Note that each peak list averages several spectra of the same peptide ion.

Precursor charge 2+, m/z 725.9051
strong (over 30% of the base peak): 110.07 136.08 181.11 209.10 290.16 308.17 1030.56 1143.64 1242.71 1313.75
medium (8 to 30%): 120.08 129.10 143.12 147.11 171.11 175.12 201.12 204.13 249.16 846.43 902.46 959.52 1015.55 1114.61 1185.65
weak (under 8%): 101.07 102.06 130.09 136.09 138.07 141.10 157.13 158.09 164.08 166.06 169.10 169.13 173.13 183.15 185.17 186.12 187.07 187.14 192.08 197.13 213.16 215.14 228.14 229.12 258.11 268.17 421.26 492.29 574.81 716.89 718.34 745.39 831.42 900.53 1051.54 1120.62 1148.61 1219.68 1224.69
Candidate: HAVIALTSIYGVGK + a sodium ion in place of a proton (+21.982 Da) (site open) (very high)
From protein: Small ribosomal subunit protein uS13 (rpsM, P0A7S9); Organism: Escherichia coli
Ions assigned: y1 = 169.10 | y7 = 745.39 | y8 = 846.43 | y9 = 959.52 | y10 = 1030.56 | y11 = 1143.64 | y12 = 1242.71 | y13 = 1313.75 | b2 = 209.10 | b3 = 308.17 | b4 = 421.26 | b5 = 492.29 | b3-H2O = 290.16 | a2 = 181.11 | precursor-H2O++ = 716.89 | internal AV-CO = 143.12 | internal AV = 171.11 | internal SI-CO = 173.13 | internal VI-CO = 185.17 | internal LT-CO = 187.14 | internal LT-H2O = 197.13 | internal SI = 201.12 | internal VI = 213.16 | internal LT = 215.14 | imm H = 110.07 | imm Y = 136.08

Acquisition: Sample origin: Escherichia coli. These are HCD spectra.